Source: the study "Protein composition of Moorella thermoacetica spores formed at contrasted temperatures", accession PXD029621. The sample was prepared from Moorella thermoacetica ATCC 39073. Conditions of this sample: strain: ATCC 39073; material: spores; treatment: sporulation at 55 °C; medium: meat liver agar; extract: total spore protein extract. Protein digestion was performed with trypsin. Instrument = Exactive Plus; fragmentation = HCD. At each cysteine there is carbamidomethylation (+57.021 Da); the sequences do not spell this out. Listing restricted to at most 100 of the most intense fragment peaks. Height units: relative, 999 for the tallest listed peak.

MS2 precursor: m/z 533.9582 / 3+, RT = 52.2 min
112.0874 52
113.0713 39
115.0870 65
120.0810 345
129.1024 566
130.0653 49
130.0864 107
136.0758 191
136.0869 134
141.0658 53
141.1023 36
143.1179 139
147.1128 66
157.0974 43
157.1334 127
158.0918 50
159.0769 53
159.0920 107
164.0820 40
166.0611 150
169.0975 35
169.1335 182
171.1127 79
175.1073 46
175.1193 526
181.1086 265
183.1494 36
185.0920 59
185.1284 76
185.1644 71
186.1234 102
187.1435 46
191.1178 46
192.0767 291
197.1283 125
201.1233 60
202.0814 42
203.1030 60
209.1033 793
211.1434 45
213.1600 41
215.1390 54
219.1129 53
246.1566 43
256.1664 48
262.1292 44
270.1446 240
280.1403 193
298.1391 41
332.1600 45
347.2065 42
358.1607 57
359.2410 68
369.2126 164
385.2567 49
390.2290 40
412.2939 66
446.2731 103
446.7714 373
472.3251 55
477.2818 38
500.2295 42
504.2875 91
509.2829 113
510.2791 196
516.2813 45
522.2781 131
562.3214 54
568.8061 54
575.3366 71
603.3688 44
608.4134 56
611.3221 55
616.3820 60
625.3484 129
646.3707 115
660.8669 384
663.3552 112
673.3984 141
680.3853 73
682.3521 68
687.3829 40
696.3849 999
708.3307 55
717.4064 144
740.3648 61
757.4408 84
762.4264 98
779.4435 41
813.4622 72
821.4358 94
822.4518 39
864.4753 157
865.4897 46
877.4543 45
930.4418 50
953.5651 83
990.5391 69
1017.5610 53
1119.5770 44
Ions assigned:
| m/z | ion |
|---|---|
| 175.1193 | y1 |
| 680.3853 | y5 |
| 390.2290 | y6^2 |
| 446.7714 | y7^2 |
| 504.2875 | y8^2 |
| 568.8061 | y9^2 |
| 625.3484 | y10^2 |
| 660.8669 | y11^2 |
| 696.3849 | y12^2 |
| 510.2791 | y13^3 |
| 209.1033 | b2 |
| 280.1403 | b3 |
| 708.3307 | b7 |
| 158.0918 | y1-17 |
| 663.3552 | y5-17 |
| 762.4264 | y6-17 |
| 990.5391 | y8-17 |
| 1119.5770 | y9-17 |
| 687.3829 | y12-18^2 |
| 262.1292 | b3-18 |
| 181.1086 | a2 |
| 157.1334 | int. AL-28 |
| 175.1073 | int. TT-28 |
| 185.0920 | int. TT-18 |
| 185.1284 | int. AL |
| 185.1644 | int. IV-28 |
| 201.1233 | int. VT |
| 203.1030 | int. TT |
| 213.1600 | int. IV |
| 256.1664 | int. AAL |
| 358.1607 | int. LED |
| 112.0874 | imm. R-17 |
| 120.0810 | imm. F |
Candidate: AHAALEDIVTTFRR (0.99)
Mods: none
Elemental formula: C70H114N22O21
Theoretical neutral mass: 1598.8529 Da
Intensity explained: 49%
Protein: Peptide chain release factor 1 (prfA, Q2RFW0)
Protein's organism: Moorella thermoacetica